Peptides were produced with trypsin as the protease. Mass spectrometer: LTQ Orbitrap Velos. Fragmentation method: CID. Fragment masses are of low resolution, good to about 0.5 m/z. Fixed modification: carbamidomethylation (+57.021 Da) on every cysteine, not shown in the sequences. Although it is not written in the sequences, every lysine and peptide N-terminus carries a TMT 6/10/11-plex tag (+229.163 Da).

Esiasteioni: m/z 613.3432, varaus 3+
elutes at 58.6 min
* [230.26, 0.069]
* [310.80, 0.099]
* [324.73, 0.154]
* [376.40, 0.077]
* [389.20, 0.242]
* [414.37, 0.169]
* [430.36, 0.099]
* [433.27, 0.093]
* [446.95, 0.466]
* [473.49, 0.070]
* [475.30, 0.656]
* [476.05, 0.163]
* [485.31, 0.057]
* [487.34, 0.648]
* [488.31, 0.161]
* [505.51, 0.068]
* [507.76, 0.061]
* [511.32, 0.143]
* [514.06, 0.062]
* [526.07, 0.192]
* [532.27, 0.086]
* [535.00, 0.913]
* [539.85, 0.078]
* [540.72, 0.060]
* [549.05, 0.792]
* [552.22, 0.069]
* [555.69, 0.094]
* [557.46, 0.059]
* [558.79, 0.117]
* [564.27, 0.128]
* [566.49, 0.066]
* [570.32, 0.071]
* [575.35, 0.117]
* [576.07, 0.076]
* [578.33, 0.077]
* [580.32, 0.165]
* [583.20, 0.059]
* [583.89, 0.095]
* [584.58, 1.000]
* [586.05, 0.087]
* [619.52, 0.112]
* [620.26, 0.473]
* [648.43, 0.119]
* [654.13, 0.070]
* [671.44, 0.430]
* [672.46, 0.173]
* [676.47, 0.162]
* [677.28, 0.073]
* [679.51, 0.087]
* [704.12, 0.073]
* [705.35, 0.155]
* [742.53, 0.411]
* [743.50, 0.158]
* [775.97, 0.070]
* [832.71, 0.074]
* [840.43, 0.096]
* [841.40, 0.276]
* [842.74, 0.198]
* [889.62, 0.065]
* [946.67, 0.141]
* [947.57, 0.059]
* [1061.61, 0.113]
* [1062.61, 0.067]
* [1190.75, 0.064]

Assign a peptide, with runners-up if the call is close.
  LAPHEDGFAALGAALR (firm, 99%)

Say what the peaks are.
b9²⁺: 584.58
b8²⁺: 549.05
b7²⁺: 475.30
y5: 487.34
b10²⁺: 620.26
b6²⁺: 446.95
y7: 671.44
y8: 742.53
b5²⁺: 389.20
y7 iso1: 672.46
b2: 414.37
b11²⁺: 676.47
y5 iso1: 488.31
y8 iso1: 743.50
b12²⁺: 705.35
b4²⁺: 324.73
b3: 511.32
y10: 946.67
b4: 648.43
b9-H2O²⁺: 575.35
y11: 1061.61
y4: 430.36
b8-H2O²⁺: 539.85
b15²⁺: 832.71
b14²⁺: 775.97
y11 iso1: 1062.61
y9: 889.62
y12: 1190.75
y10 iso1: 947.57

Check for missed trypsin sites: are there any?
No missed cleavages.

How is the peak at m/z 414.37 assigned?
m/z 414.37 = b2; the first 2 residues (LA), charge 1+.

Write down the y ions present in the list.
y4, y5, y7, y8, y9, y10, y11 and y12.

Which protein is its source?
Protein BIG1 (PECAL_2P21320, A0A8J2X098), residues 91 to 106.